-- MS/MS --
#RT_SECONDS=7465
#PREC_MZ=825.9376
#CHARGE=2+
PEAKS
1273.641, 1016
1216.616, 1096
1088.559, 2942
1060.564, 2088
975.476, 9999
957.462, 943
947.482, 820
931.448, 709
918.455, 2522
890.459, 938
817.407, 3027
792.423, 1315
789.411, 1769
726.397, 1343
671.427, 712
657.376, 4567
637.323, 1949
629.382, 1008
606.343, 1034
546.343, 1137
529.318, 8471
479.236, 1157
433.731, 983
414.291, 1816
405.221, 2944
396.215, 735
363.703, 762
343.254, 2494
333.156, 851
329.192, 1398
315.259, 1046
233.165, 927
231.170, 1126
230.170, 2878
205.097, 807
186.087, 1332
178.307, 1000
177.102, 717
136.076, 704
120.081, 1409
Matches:
1. (tmt)-LADQC(cam)TGLQGFLV (0.99)
Modifications: a TMT 6/10/11-plex tag on the N-terminus and carbamidomethylation on C5
Formula: C70[13C]4H120N17[15N]O22S
Calculated mass: 1649.8650 Da
Matched intensity: 75%
Measured neutral mass: 1649.861 Da
Order not fixed by the main ion series: L12-V13
Marked peaks: immonium F 120.081, int. GF-CO 177.102, int. QG 186.087, int. GF 205.097, intact tag 230.170, y2 231.170, a1 315.259, int. QGF 333.156, b1 343.254, b2 414.291, b3 529.318, a4 629.382, b4 657.376, a5 789.411, b5 817.407, a6 890.459, b6 918.455, a7 947.482, b7-H2O 957.462, b7 975.476, a8 1060.564, b8 1088.559, b9 1216.616, b10 1273.641

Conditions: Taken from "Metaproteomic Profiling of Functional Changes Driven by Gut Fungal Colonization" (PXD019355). The material is from Mus musculus. Conditions of this sample: material: jejunal tissue. Enzyme: trypsin. Recorded with HCD fragmentation (instrument: Orbitrap Fusion Lumos).